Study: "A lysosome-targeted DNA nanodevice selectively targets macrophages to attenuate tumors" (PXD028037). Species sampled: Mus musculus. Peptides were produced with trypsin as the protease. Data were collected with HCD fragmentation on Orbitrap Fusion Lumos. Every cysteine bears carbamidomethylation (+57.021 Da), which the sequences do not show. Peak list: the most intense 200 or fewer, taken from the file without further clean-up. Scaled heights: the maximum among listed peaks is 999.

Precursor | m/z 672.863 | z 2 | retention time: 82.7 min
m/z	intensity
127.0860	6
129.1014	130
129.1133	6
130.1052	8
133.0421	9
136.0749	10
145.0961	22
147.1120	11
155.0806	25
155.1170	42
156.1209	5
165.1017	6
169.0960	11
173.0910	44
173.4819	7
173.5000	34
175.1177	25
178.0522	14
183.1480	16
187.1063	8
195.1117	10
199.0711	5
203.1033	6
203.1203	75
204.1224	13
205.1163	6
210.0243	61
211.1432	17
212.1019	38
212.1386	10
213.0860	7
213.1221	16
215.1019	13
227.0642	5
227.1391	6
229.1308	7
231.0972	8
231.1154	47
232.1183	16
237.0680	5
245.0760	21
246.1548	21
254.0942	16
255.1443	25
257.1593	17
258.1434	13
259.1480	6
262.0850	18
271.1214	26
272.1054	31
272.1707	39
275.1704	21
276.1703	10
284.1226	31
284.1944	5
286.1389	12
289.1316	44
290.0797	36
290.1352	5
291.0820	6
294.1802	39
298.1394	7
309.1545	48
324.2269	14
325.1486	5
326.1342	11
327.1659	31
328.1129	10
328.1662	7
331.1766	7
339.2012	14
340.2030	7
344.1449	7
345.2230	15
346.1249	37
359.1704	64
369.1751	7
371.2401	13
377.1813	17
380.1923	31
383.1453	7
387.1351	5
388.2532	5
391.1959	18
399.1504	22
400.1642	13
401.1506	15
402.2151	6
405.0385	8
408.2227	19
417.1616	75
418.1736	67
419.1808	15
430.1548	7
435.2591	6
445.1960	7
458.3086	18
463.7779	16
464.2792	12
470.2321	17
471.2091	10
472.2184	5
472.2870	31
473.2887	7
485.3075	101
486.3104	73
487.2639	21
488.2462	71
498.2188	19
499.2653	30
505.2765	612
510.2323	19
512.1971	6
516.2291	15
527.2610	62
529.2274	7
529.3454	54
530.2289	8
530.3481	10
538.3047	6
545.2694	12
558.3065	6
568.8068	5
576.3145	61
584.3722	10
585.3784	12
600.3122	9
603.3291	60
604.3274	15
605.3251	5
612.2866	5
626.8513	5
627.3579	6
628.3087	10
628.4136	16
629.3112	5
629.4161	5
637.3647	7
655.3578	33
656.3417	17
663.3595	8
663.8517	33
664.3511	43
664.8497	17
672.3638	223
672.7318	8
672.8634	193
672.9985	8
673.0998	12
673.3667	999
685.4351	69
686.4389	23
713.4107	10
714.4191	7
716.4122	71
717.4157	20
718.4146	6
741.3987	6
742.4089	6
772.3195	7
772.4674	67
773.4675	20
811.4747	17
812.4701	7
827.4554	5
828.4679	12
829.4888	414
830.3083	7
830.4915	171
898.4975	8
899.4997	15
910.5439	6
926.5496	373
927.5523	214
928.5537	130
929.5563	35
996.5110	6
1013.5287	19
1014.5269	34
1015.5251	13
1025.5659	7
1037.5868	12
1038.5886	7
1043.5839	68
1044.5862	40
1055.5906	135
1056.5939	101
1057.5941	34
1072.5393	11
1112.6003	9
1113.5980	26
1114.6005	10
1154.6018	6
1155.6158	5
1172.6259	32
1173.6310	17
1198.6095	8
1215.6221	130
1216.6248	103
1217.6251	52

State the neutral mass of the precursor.
The neutral mass is 1343.711 Da, from (m/z − 1.00728) × 2.

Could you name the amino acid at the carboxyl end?
R, that is, arginine.

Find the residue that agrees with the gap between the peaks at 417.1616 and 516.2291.
Observed 99.0675, residue mass 99.0684, matched to valine (V).

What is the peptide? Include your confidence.
* ATEDVGSGVALVAR (very high)

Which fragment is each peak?
y1 (175.12), y2 (246.15), y3 (345.22), y4 (458.31), y5 (529.35), y6 (628.41), y7 (685.44), y8 (772.47), y9 (829.49), y11 (1043.58), y12 (1172.63), b2 (173.09), b4 (417.16), b5 (516.23), y2-NH3 (229.13), y9-H2O (811.47), y10-H2O (910.54), y11-H2O (1025.57), b2-H2O (155.08), b3-H2O (284.12), b4-H2O (399.15), b5-H2O (498.22), a2 (145.10), prec-H2O²⁺ (663.85), prec-NH3²⁺ (664.35), prec²⁺ (672.86), internal VAL (284.19), internal EDV-H2O (326.13), internal TED-H2O (328.11), internal EDV (344.14), internal TED (346.12), internal TEDV (445.20), imm(R) (129.11), y5+i (530.35), y6+i (629.42), prec-NH3²⁺+i (664.85), y7+i (686.44), y8+i (773.47), y9+i (830.49), y11+i (1044.59), y12+i (1173.63)
Likely interfering peptide: KCEPIIMTVPR, 2+, precursor 672.36. Ions: y2 (272.17), b2 (289.13), y3 (371.24), b3 (418.17), y4 (472.29), y5 (603.33), b5 (628.31), y6 (716.41), b6 (741.40), y8 (926.55), y9 (1055.59), y10 (1215.62)